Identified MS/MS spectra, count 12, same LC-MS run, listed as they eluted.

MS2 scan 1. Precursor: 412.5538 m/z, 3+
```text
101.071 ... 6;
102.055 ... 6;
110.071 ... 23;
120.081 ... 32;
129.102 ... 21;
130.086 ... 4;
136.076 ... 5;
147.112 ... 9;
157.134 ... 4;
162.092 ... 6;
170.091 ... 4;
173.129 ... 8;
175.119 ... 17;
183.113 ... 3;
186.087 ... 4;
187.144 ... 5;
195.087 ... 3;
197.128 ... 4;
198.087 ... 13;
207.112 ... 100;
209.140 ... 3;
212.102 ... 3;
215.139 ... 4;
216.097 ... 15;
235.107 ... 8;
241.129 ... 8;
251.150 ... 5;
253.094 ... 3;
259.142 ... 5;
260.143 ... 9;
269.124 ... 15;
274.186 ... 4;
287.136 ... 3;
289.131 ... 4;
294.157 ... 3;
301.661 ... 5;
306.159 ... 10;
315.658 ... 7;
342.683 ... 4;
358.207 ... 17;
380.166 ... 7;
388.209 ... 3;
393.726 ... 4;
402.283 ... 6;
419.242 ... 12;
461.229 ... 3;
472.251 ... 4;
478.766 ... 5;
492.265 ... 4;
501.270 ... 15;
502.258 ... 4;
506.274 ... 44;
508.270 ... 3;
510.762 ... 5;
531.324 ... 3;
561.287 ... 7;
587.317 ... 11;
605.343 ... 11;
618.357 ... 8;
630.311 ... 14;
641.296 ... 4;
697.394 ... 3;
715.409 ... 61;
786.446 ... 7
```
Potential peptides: {"SFGGTAPSEVRK": "90%"}
Annotated peaks:
207.112	a(2)
715.409	y(6)
120.081	imm F
129.102	y(1)-H2O
358.207	y(6)++
501.270	y(10)++
216.097	internal GGT
198.087	internal GGT-H2O
147.112	y(1)
618.357	y(5)
235.107	b(2)
786.446	y(7)
102.055	imm E
402.283	y(3)
130.086	y(1)-NH3
393.726	y(7)++
472.251	internal SEVR
492.265	y(10)-H2O++
697.394	y(6)-H2O
287.136	internal GGTA
531.324	y(4)
Looks chimeric with: LHHGGQVSLMR, 3+, precursor 412.22. Ions: y(1) 175.119, b(2) 251.150, y(2) 306.159, b(3) 388.209, y(3) 419.242, y(4) 506.274, y(5) 605.343, b(6) 630.311

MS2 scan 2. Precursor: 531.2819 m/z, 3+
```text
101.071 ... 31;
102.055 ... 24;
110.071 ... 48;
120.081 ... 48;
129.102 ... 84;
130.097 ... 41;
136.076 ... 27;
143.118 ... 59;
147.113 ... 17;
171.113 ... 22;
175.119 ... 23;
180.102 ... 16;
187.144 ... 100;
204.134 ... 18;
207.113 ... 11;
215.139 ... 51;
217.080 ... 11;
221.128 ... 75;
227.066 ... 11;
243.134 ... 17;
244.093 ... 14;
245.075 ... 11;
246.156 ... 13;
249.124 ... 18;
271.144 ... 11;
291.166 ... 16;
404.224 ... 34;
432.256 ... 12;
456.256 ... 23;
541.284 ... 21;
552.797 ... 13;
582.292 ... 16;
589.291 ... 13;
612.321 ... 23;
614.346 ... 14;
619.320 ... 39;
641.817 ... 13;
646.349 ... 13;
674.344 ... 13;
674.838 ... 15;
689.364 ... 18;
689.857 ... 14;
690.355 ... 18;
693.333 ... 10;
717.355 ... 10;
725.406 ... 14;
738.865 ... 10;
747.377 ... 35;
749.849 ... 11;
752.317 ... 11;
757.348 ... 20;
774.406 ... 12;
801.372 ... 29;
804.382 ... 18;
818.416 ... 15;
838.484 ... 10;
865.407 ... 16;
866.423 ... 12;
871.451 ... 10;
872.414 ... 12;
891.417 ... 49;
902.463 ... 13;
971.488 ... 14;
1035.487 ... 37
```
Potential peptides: {"RALDYAGAQQNISGK": "90%"}
Annotated peaks:
129.102	y(1)-H2O
619.320	b(5)
747.377	b(7)
101.071	imm Q
136.076	imm Y
456.256	b(4)
204.134	y(2)
690.355	b(6)
147.113	y(1)
291.166	y(3)
818.416	b(8)
902.463	y(9)
646.349	y(6)
774.406	y(7)

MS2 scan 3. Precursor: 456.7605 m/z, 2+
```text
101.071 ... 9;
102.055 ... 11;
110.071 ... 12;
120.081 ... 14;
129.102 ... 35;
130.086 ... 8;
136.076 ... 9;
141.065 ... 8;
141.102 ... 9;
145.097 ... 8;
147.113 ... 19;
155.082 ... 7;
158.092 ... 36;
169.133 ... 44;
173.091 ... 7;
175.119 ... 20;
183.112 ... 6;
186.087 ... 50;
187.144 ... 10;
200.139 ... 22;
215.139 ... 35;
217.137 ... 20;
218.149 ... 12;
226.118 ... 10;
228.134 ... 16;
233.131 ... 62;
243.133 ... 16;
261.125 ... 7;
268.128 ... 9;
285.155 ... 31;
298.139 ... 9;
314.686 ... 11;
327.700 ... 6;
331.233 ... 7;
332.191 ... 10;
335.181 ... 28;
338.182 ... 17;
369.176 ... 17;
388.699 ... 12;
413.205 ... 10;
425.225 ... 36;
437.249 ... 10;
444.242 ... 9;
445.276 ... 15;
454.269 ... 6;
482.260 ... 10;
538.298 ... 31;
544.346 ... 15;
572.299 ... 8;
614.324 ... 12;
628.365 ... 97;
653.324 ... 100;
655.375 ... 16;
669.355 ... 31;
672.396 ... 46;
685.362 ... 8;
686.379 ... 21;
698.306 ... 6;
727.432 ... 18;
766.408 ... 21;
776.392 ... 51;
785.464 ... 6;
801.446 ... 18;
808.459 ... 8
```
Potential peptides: {"NAVPAEALK": "99%"}
Annotated peaks:
653.324	b(7)
628.365	y(6)
186.087	b(2)
158.092	a(2)
129.102	y(1)-H2O
285.155	b(3)
766.408	b(8)
147.113	y(1)
727.432	y(7)
369.176	internal PAEA
102.055	imm E
314.686	y(6)++
482.260	internal PAEAL
298.139	internal PAE
268.128	b(3)-NH3
130.086	y(1)-NH3
331.233	y(3)

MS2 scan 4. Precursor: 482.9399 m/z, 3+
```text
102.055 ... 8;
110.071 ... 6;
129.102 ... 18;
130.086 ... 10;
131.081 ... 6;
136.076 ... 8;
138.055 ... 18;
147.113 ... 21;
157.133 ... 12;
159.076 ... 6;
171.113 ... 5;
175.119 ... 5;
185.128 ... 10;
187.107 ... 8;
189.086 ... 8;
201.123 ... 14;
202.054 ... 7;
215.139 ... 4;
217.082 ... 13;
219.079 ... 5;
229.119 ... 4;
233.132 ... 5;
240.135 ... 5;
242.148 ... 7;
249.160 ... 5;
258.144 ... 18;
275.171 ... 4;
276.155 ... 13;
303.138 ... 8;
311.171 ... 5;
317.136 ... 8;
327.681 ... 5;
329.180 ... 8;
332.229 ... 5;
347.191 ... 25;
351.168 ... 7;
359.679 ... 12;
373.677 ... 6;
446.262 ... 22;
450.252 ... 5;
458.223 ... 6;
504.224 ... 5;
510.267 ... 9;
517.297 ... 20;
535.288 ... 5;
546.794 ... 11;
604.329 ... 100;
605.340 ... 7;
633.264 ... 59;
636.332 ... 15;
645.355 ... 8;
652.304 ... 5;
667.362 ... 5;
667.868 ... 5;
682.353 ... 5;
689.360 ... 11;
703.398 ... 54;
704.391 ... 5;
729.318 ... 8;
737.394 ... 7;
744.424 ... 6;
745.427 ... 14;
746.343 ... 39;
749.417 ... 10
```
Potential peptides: {"IAGLPNVHPTDKGK": "90%"}
Annotated peaks:
147.113	y(1)
129.102	y(1)-H2O
157.133	a(2)
546.794	y(10)++
185.128	b(2)
130.086	y(1)-NH3
187.107	y(2)-NH3
645.355	y(6)
242.148	b(3)
110.071	imm H
450.252	b(9)++
667.868	y(13)++ isotope
332.229	y(3)
667.362	y(13)++
Looks chimeric with: M[+15.9949]NKNELVSAVAEK, 3+, precursor 483.58. Ions: y(2) 276.155, y(3) 347.191, y(4) 446.262, b(4) 504.224, y(5) 517.297, y(6) 604.329, b(5) 633.264, y(7) 703.398, b(6) 746.343

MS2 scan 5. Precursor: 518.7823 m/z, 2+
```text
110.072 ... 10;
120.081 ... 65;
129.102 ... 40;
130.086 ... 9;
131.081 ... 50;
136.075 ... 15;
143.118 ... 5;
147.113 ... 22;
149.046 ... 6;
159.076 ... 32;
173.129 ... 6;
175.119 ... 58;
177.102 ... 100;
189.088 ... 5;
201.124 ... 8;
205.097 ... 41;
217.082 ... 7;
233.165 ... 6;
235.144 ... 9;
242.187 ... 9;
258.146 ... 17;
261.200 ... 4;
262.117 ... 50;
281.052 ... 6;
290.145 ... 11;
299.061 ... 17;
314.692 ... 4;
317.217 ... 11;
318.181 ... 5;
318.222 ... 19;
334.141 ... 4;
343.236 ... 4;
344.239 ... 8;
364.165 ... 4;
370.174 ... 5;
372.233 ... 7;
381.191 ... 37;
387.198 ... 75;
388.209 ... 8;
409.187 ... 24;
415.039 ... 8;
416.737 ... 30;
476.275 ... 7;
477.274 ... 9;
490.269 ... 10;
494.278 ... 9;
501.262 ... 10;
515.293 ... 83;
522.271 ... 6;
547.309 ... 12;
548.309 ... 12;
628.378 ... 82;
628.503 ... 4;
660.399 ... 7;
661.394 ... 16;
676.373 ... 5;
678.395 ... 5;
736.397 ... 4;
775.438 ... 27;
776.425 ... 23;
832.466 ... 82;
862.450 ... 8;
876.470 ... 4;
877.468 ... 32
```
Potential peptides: {"GFGFIKPDR": "99%"}
Annotated peaks:
177.102	a(2)
515.293	y(4)
832.466	y(7)
628.378	y(5)
387.198	y(3)
120.081	imm F
175.119	y(1)
262.117	b(3)
205.097	b(2)
381.191	a(4)
416.737	y(7)++
775.438	y(6)
409.187	b(4)
290.145	y(2)
490.269	y(8)++
494.278	a(5)
242.187	internal IK
862.450	b(8)
522.271	b(5)
318.181	internal GFI
370.174	y(3)-NH3
314.692	y(5)++

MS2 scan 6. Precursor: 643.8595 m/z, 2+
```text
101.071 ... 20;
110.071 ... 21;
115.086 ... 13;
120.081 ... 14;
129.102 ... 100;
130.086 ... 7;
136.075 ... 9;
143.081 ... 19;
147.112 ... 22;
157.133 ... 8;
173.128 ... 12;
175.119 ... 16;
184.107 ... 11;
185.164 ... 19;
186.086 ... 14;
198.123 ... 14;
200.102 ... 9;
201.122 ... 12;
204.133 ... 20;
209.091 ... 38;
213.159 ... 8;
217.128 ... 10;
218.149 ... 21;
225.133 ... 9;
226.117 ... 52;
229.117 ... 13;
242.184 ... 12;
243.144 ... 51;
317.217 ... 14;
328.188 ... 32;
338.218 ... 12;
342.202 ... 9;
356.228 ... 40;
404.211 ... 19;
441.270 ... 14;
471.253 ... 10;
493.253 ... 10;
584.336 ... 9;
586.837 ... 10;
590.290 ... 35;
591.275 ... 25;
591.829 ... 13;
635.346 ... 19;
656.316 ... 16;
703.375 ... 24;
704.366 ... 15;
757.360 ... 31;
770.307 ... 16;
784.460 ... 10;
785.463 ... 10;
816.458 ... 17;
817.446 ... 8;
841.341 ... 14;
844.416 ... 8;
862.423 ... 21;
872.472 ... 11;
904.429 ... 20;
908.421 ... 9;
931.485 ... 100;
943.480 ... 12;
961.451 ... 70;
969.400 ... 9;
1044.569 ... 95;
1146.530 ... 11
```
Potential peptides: {"NKIDIIWGEAK": "99%"}
Annotated peaks:
129.102	y(1)-H2O
931.485	y(8)
1044.569	y(9)
226.117	b(2)-NH3
243.144	b(2)
356.228	b(3)
590.290	y(5)
703.375	y(6)
147.112	y(1)
218.149	y(2)
404.211	y(4)
635.346	p-NH3++
816.458	y(7)
229.117	internal ID
338.218	b(3)-H2O
201.122	y(2)-NH3
242.184	internal KI
471.253	b(4)
586.837	y(10)++
225.133	b(2)-H2O
584.336	b(5)
342.202	internal IDI
130.086	y(1)-NH3
Looks chimeric with: AAGQGFTYNFGR, 2+, precursor 644.80. Ions: b(2) 143.081, y(1) 175.119, b(3) 200.102, y(4) 493.253, y(5) 656.316, y(6) 757.360, y(7) 904.429, y(8) 961.451, y(10) 1146.530

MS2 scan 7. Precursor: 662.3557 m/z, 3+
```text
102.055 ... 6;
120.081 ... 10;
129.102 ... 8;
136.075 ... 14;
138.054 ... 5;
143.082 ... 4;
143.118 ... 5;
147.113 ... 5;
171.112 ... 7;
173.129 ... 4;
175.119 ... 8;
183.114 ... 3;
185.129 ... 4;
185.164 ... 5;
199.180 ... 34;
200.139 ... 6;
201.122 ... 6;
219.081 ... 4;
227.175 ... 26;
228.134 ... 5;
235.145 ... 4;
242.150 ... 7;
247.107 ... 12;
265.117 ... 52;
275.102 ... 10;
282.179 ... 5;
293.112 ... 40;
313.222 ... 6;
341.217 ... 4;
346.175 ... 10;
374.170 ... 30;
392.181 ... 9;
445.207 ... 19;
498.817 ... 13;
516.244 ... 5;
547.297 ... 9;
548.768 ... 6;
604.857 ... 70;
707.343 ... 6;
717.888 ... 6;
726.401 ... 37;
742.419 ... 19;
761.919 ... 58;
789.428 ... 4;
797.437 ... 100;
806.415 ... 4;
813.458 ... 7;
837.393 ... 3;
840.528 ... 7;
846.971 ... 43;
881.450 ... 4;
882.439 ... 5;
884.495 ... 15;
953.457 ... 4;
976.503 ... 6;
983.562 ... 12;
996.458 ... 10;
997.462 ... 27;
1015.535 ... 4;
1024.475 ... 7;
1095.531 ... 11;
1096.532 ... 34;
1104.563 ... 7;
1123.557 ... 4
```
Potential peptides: {"EYVAAQDPDRPGVLVLSR": "90%"}
Annotated peaks:
797.437	y(15)++
604.857	y(11)++
761.919	y(14)++
265.117	a(2)
846.971	y(16)++
293.112	b(2)
726.401	y(13)++
374.170	b(3)-H2O
445.207	b(4)-H2O
136.075	imm Y
498.817	y(9)++
275.102	b(2)-H2O
392.181	b(3)
175.119	y(1)
242.150	internal VAA
171.112	internal VA
840.528	y(8)
717.888	y(13)-NH3++
201.122	internal LS
102.055	a(1)
143.118	internal VA-CO
516.244	b(5)-H2O
143.082	internal AA
173.129	internal LS-CO
183.114	internal LS-H2O

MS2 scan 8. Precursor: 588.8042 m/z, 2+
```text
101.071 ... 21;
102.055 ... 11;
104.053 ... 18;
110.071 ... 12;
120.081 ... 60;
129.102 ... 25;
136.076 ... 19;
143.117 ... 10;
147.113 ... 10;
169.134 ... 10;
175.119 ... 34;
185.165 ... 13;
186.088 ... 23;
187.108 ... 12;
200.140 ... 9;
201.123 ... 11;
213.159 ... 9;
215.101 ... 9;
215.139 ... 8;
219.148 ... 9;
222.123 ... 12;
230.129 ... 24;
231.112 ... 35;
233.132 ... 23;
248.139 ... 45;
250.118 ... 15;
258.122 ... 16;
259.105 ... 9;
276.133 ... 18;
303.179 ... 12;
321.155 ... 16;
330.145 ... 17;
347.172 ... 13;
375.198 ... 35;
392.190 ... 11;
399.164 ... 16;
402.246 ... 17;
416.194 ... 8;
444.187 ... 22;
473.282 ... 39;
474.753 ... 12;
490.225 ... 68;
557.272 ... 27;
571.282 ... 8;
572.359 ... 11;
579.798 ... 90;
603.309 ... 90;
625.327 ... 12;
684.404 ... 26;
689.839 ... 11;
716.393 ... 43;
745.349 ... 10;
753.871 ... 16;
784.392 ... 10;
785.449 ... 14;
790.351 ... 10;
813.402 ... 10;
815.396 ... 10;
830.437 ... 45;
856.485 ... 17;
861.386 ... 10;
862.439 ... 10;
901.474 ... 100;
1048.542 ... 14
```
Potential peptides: {"QFANLLDAER": "99%"}
Annotated peaks:
901.474	y(8)
603.309	y(5)
579.798	p-H2O++
490.225	y(4)
120.081	imm F
248.139	a(2)
830.437	y(7)
716.393	y(6)
375.198	y(3)
175.119	y(1)
557.272	b(5)-NH3
186.088	internal AN
444.187	b(4)-NH3
101.071	a(1)
276.133	b(2)
330.145	b(3)-NH3
258.122	b(2)-H2O
1048.542	y(9)
347.172	b(3)
102.055	imm E
813.402	y(7)-NH3
784.392	b(7)-H2O
259.105	b(2)-NH3

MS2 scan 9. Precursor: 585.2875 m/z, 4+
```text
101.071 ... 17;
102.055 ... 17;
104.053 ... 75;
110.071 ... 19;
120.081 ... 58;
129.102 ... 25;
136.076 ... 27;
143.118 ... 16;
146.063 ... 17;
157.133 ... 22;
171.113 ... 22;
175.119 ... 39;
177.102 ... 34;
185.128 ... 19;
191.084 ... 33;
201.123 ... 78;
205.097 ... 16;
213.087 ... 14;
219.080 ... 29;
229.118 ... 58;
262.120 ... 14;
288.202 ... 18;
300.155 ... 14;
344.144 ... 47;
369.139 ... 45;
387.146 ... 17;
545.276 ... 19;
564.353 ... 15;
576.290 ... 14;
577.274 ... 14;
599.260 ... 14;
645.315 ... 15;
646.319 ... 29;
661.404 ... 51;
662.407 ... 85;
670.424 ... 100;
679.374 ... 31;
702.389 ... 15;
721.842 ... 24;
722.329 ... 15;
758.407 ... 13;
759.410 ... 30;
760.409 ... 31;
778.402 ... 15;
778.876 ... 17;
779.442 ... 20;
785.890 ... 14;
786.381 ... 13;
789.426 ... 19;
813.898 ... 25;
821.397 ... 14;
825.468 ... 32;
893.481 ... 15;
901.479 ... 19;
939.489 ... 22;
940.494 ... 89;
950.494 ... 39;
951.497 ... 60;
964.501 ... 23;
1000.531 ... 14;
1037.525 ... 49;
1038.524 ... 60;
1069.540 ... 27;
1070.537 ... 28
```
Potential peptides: {"LPDGTDIALDAHADLDKC[+57.0215]EIR": "90%"}
Annotated peaks:
175.119	y(1)
813.898	y(14)++
721.842	y(12)++
110.071	imm H
288.202	y(2)
102.055	imm E
599.260	b(6)
577.274	y(4)

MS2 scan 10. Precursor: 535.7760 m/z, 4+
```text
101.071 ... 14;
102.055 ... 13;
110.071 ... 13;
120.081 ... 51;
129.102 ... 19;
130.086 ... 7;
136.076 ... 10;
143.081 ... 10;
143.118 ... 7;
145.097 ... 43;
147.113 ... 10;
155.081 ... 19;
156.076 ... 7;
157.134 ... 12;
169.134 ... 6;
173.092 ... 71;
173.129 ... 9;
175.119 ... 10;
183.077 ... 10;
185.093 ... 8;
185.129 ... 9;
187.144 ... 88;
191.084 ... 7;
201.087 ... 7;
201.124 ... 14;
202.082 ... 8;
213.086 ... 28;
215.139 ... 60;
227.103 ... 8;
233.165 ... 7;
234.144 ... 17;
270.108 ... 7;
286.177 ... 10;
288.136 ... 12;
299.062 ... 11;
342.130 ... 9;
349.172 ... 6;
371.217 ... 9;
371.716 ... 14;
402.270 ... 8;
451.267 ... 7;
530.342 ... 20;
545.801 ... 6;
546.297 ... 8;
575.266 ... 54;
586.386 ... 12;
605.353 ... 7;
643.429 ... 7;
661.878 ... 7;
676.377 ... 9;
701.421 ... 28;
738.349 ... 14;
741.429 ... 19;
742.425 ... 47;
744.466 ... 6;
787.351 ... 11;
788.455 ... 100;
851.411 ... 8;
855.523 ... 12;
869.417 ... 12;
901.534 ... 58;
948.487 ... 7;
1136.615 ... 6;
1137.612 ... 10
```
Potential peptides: {"EASNGPDFIHQAETILNRK": "90%"}
Annotated peaks:
173.092	a(2)
120.081	imm F
530.342	y(4)
129.102	y(1)-H2O
101.071	imm Q
110.071	imm H
102.055	a(1)
183.077	b(2)-H2O
147.113	y(1)
130.086	y(1)-NH3
270.108	b(3)-H2O
643.429	y(5)
201.087	b(2)
661.878	y(11)++
744.466	y(6)

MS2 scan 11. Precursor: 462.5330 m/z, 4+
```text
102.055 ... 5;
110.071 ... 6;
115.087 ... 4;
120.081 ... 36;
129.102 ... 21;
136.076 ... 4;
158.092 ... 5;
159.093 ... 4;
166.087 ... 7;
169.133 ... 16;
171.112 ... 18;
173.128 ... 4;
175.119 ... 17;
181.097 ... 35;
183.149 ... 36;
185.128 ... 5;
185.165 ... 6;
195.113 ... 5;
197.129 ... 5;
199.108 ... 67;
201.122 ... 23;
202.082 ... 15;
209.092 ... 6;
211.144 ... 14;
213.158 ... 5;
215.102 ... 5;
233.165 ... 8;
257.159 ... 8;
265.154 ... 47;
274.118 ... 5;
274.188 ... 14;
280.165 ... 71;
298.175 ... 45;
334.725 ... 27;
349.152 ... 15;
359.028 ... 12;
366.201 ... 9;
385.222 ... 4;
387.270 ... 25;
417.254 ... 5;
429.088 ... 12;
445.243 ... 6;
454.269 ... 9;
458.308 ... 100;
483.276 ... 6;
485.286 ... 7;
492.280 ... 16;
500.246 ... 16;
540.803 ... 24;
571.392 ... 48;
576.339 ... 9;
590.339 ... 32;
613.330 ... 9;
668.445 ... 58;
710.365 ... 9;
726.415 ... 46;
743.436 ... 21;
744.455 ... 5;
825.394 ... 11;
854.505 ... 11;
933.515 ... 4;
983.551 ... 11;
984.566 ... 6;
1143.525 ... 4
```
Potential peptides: {"RLDDILKEPVPLALVR": "99%"}
Annotated peaks:
458.308	y(4)
668.445	y(6)
571.392	y(5)
726.415	b(6)
183.149	internal PL-CO
590.339	b(10)++
334.725	y(6)++
387.270	y(3)
540.803	b(9)++
175.119	y(1)
169.133	internal PV-CO
492.280	b(8)++
500.246	b(4)
211.144	internal PL
274.188	y(2)
983.551	b(8)
854.505	b(7)
454.269	internal KEPV
613.330	b(5)
257.159	y(2)-NH3
483.276	b(8)-H2O++
185.165	internal LV-CO
185.128	internal LA
158.092	y(1)-NH3
213.158	internal LV
102.055	imm E
197.129	internal PV
385.222	b(3)

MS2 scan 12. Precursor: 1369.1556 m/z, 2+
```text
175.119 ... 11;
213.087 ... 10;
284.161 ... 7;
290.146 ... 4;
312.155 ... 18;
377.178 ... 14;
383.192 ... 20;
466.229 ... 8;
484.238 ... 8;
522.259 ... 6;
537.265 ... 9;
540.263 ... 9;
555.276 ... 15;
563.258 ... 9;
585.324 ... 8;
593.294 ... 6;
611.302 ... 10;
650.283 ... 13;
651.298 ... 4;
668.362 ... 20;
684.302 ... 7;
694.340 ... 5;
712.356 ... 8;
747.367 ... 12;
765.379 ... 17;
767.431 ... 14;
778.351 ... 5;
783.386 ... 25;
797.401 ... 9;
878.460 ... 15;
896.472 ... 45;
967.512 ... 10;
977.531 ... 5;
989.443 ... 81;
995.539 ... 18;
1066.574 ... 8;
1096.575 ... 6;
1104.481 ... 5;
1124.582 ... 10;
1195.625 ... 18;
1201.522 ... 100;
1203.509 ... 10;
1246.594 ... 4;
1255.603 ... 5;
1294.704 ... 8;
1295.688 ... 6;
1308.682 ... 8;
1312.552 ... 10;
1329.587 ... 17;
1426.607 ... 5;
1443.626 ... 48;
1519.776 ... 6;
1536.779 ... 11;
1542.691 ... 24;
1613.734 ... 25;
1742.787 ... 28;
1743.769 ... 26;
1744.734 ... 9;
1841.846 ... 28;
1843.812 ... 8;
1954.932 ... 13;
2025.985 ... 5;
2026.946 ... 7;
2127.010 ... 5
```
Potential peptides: {"EVPDVATAIVEAVNQPDPNQSWSDR": "99%"}
Annotated peaks:
1201.522	y(10)
989.443	y(8)
1443.626	y(12)
896.472	b(9)
1742.787	y(15)
1841.846	y(16)
783.386	b(8)
1613.734	y(14)
1542.691	y(13)
383.192	internal PDVA
995.539	b(10)
1195.625	b(12)
312.155	internal VPD
765.379	b(8)-H2O
1329.587	y(11)
878.460	b(9)-H2O
555.276	internal PDVATA
377.178	y(3)
650.283	y(5)
1954.932	y(17)
175.119	y(1)
1536.779	b(15)
611.302	b(6)
1124.582	b(11)
213.087	internal PD
1312.552	y(11)-NH3
563.258	y(4)
540.263	b(5)
484.238	internal PDVAT
712.356	b(7)
1294.704	b(13)
593.294	b(6)-H2O
522.259	b(5)-H2O
1519.776	b(15)-NH3
694.340	b(7)-H2O
1426.607	y(12)-NH3
1104.481	y(9)
778.351	y(6)
2025.985	y(18)
2127.010	y(19)
977.531	b(10)-H2O
1246.594	y(23)-NH3++
290.146	y(2)

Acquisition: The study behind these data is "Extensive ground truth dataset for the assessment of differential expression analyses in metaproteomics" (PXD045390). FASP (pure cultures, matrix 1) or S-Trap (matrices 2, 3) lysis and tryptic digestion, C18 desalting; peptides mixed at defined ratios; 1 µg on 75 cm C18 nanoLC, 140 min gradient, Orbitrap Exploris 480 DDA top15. The enzyme used for digestion was trypsin. The instrument in this experiment was Orbitrap Exploris 480; ions were fragmented by HCD.